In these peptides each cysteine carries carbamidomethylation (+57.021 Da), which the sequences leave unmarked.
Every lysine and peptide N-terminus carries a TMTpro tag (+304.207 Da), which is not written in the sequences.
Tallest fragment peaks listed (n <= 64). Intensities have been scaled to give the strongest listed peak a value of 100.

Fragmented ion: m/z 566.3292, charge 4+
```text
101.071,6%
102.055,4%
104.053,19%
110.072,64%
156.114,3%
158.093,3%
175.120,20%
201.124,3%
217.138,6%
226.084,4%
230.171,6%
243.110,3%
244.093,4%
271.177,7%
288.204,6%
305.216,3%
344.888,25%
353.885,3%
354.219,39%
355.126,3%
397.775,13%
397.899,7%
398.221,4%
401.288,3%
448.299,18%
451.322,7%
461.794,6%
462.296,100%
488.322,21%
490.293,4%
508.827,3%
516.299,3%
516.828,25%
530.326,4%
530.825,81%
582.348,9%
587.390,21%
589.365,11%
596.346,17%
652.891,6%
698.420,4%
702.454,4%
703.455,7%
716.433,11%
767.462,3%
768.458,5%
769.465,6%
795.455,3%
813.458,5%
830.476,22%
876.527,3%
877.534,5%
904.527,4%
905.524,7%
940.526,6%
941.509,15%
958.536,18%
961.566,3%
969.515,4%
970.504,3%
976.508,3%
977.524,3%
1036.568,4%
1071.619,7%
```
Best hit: GKEHMIQNEVSILR
Assignment confidence: 99%
Also possible: -
Monoisotopic mass: 2261.2811 Da
Precursor error: +2.9 ppm
Share of listed intensity explained: 73%
Bond coverage: 12 of 13
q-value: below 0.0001
Protein: Serine/threonine-protein kinase DCLK1 (Dclk1, Q9JLM8)
Position in protein: 444-457
Measured neutral mass: 2261.288 Da
Stretches of unproven order: G1-K2
Peak assignments:
```text
101.071,6% "Imm-Q"
102.055,4% "Imm-E"
104.053,19% "Imm-M"
110.072,64% "Imm-H"
156.114,3% "?"
158.093,3% "y1-NH3"
175.120,20% "y1"
201.124,3% "int SI"
217.138,6% "?"
226.084,4% "int NE-H2O"
230.171,6% "?"
243.110,3% "int QN"
244.093,4% "int NE"
271.177,7% "y2-NH3"
288.204,6% "y2"
305.216,3% "whole tag"
344.888,25% "?"
353.885,3% "?"
354.219,39% "b4+++"
355.126,3% "?"
397.775,13% "b2++"
397.899,7% "b5+++"
398.221,4% "?"
401.288,3% "y3"
448.299,18% "?"
451.322,7% "?"
461.794,6% "?"
462.296,100% "b3++"
488.322,21% "y4"
490.293,4% "?"
508.827,3% "?"
516.299,3% "b8+++"
516.828,25% "?"
530.326,4% "?"
530.825,81% "b4++"
582.348,9% "?"
587.390,21% "y5"
589.365,11% "?"
596.346,17% "b5++"
652.891,6% "b6++"
698.420,4% "y6-H2O"
702.454,4% "?"
703.455,7% "?"
716.433,11% "y6"
767.462,3% "?"
768.458,5% "?"
769.465,6% "?"
795.455,3% "?"
813.458,5% "y7-NH3"
830.476,22% "y7"
876.527,3% "?"
877.534,5% "?"
904.527,4% "?"
905.524,7% "?"
940.526,6% "y8-H2O"
941.509,15% "y8-NH3"
958.536,18% "y8"
961.566,3% "?"
969.515,4% "?"
970.504,3% "?"
976.508,3% "?"
977.524,3% "?"
1036.568,4% "?"
1071.619,7% "y9"
```

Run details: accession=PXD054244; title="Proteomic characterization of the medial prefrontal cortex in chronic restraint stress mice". Species sampled: Mus musculus. Sample details: material: medial prefrontal cortex. Digestion enzyme: trypsin. Analysis was carried out on Orbitrap Fusion Lumos.